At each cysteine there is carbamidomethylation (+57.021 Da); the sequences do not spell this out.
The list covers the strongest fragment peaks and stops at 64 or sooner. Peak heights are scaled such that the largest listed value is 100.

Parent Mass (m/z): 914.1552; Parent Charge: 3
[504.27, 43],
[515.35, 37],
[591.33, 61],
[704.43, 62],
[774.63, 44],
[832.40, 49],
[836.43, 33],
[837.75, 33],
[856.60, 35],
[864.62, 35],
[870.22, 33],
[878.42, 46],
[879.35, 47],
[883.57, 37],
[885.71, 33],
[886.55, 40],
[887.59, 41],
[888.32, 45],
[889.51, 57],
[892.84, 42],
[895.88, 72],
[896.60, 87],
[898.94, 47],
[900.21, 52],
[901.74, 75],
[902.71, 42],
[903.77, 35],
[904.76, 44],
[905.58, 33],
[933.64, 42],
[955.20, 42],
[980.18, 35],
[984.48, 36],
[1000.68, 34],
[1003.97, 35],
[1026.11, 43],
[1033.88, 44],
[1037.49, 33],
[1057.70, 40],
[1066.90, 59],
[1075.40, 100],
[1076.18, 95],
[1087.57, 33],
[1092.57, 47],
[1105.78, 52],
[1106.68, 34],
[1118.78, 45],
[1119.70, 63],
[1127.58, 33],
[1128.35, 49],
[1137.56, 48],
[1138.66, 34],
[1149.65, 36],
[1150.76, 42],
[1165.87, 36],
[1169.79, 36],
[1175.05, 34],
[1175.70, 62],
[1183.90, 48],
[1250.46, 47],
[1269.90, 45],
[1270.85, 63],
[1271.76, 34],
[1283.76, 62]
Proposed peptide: YLDPLSTVTFLTTLEITQLSESLR [0.90]
Modifications: none
Bonds covered: 9 of 23
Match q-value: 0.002
Order not shown by the fragments: Y1-V8, T9-F10, L11-I16, S22-L23
Peak identities:
y4: 504.27
y5: 591.33
y6: 704.43
y7: 832.40
b8: 889.51
b16++: 904.76
y8: 933.64
b17++: 955.20
b10: 1137.56
b10 isotope: 1138.66
b21++: 1183.90
b23++: 1283.76

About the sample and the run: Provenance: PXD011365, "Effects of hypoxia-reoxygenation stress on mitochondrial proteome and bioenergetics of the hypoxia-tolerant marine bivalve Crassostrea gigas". The sample material stems from Magallana gigas. Experimental condition: material: gill mitochondria; extract: phosphoprotein-enriched mitochondrial proteins. The proteins underwent trypsin digestion. MS2 resolution: low (0.5 m/z tolerance).